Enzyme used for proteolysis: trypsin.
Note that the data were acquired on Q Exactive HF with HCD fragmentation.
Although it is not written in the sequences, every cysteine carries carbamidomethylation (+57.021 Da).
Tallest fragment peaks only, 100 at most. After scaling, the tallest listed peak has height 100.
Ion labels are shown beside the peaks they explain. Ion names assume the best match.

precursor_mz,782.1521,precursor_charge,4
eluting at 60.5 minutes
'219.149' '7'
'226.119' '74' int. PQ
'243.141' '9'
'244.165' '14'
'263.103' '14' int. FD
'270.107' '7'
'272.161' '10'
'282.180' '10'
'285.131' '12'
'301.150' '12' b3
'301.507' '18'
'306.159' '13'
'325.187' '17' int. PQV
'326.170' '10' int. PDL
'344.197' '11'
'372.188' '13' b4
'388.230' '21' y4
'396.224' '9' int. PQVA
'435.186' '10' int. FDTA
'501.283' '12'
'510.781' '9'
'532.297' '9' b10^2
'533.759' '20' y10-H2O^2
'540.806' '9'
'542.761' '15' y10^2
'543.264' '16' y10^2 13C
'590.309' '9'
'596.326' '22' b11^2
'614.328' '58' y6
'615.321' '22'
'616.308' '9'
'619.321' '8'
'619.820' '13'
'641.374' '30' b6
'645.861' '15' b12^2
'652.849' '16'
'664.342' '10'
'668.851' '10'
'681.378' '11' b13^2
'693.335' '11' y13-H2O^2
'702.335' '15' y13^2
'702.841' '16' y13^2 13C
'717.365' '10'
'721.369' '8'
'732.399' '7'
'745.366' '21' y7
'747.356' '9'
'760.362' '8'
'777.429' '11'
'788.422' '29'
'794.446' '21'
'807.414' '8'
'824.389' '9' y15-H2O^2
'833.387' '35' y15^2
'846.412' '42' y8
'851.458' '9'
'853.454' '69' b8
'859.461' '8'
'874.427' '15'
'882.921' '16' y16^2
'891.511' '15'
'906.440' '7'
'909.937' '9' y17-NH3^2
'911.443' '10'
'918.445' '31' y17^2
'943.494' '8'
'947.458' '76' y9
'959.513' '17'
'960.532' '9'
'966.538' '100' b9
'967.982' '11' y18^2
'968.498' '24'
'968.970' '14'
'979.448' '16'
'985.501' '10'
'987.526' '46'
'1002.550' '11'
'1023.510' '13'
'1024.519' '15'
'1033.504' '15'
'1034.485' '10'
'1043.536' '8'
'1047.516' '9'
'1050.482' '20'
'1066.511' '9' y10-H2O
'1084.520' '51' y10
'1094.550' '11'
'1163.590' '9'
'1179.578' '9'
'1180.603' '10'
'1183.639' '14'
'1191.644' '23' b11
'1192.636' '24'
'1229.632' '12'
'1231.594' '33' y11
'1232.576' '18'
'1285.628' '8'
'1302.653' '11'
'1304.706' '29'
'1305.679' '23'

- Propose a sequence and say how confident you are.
  TAQALRPDLPQVAVFDTAFHTTMPEAAAR
Chance of being right: 99%

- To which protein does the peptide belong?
  Acetate kinase (ackA, A0ABY6IBV2), residues 136 to 164.

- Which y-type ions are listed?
  y4, y6, y7, y8, y9, y10, y11, y13, y15, y16, y17 and y18.

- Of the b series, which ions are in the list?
  b3, b4, b6, b8, b9, b10, b11, b12 and b13.